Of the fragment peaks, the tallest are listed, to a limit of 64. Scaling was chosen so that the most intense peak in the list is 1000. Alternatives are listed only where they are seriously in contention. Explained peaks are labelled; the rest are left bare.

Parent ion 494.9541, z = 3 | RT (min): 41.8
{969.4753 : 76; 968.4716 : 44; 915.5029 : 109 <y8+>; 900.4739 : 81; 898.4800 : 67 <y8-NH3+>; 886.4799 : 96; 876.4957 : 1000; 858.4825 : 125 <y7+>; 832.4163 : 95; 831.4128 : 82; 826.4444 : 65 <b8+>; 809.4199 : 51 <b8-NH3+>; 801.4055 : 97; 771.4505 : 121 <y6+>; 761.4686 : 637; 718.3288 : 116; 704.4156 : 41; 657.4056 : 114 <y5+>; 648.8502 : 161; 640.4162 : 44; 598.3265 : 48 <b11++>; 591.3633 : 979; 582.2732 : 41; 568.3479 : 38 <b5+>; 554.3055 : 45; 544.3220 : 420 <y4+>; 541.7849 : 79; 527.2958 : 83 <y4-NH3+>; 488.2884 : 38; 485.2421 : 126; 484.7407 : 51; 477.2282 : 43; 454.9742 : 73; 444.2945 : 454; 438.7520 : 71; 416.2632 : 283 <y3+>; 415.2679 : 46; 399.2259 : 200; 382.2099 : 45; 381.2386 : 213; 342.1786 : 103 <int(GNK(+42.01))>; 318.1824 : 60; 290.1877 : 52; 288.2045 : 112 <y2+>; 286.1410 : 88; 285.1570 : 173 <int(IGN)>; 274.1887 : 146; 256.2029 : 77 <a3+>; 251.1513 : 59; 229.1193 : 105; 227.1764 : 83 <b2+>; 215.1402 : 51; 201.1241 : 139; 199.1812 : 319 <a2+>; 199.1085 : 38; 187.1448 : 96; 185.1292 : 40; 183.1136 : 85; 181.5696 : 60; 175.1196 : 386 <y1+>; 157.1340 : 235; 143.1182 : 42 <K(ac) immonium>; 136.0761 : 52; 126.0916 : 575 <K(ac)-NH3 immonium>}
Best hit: LIGNK(+42.01)GSNLQQIR
Confidence: very strong, 99%
Modifications: acetylation on K5
Calculated monoisotopic mass: 1481.8314 Da
Explained intensity: 35%
Cleavages seen: 9 of 12
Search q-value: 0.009

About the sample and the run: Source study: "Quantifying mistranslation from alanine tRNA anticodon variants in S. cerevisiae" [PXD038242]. The analysed material came from Saccharomyces cerevisiae. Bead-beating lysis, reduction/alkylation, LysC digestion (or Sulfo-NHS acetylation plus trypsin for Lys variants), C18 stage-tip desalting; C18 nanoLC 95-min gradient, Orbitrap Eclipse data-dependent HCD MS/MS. Conditions of this sample: material: cells; medium: medium lacking leucine and uracil. Protease used: trypsin. The instrument was Orbitrap Eclipse, and the fragmentation method was HCD.